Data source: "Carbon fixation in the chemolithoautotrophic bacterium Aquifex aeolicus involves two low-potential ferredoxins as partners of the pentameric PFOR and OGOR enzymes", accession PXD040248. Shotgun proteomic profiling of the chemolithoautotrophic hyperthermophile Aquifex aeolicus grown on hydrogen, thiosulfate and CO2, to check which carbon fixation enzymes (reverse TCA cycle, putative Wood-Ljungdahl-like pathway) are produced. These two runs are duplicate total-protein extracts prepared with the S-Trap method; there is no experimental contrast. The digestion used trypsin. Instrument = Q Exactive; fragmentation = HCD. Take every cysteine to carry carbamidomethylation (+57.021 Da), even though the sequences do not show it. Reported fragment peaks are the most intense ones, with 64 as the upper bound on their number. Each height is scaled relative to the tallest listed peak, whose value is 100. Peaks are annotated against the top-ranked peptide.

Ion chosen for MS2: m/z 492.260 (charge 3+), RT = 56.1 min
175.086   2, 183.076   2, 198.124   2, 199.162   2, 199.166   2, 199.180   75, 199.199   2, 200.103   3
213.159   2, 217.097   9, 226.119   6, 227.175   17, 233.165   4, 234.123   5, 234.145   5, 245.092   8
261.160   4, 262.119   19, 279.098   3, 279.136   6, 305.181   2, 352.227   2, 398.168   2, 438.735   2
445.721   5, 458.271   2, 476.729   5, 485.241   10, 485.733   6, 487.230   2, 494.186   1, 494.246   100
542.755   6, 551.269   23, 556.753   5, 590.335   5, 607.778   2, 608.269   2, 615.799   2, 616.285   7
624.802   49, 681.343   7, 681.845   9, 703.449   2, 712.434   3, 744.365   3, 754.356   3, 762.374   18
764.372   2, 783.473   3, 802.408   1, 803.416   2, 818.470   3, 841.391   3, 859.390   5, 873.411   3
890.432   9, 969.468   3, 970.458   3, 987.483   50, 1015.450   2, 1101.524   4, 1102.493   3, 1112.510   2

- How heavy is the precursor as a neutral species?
  The m/z less the proton mass (1.00728), all multiplied by 3, is 1473.758 Da.

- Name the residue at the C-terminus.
  Lysine (K)

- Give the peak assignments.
  234.15: y2 +SK; 305.18: y3 +A; 762.37: y7; 890.43: y8 +Q; 445.72: y8++; 987.48: y9 +P; 494.25: y9++; 1101.52: y10 +N; 551.27: y10++; 624.80: y11++ +F; 681.34: y12++ +I; 227.18: b2 +LI; 744.37: y7-H2O; 873.41: y8-NH3; 969.47: y9-H2O; 970.46: y9-NH3; 485.24: y9-H2O++; 485.73: y9-NH3++; 542.76: y10-NH3++; 615.80: y11-H2O++; 616.29: y11-NH3++; 199.18: a2; 198.12: PQ-CO internal; 226.12: PQ internal; 233.17: IF-CO internal; 234.12: FN-CO internal; 261.16: IF internal; 262.12: FN internal; 398.17: PQGD internal; 487.23: FNPQ internal; 681.85: y12++ M+1

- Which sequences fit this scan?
  LIFNPQGDREASK
P(correct): 99%

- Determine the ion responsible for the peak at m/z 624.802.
  m/z: 624.802 | Ion: y11++ | Description: the last 11 residues (FNPQGDREASK), charge 2+